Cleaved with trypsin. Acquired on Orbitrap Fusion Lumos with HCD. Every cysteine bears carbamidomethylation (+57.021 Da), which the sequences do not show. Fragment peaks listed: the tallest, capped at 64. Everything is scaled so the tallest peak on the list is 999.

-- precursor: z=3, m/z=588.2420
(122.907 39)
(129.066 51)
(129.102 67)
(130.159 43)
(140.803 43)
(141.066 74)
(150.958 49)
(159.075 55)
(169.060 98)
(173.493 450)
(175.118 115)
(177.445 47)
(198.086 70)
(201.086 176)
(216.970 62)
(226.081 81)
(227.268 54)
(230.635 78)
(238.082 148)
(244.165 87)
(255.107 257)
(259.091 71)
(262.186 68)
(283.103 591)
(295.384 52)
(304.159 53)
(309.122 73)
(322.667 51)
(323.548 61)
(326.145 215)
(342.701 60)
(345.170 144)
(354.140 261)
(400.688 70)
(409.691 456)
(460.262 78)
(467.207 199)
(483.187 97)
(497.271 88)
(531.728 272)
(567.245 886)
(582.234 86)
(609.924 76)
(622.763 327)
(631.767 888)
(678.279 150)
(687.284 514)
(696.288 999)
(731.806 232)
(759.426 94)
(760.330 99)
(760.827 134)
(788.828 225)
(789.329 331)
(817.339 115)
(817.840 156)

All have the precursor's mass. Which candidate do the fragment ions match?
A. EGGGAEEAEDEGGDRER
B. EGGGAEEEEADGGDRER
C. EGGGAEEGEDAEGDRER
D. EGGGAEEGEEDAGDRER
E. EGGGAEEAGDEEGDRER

A
For the b and y ions, the match counts are 14 for A, 12 for B, 11 for C, 12 for D and 12 for E.

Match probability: 0.99
Identified fragments:
696.288  y12++
631.767  y11++
567.245  y10++
283.103  b4-H2O
687.284  y12-H2O++
409.691  y7++
789.329  y15++ M+1
622.763  y11-H2O++
531.728  y9++
354.140  b5-H2O
731.806  y13++
788.828  y15++
467.207  y8++
201.086  internal-AE
817.840  y16++ M+1
345.170  y6++
175.118  y1
817.339  y16++
169.060  b2-H2O
483.187  b6-H2O
582.234  precursor-H2O+++
226.081  b3-H2O
230.635  y3++
460.262  y3
259.091  internal-EE
400.688  y7-H2O++
159.075  a2
304.159  y2
129.066  internal-GA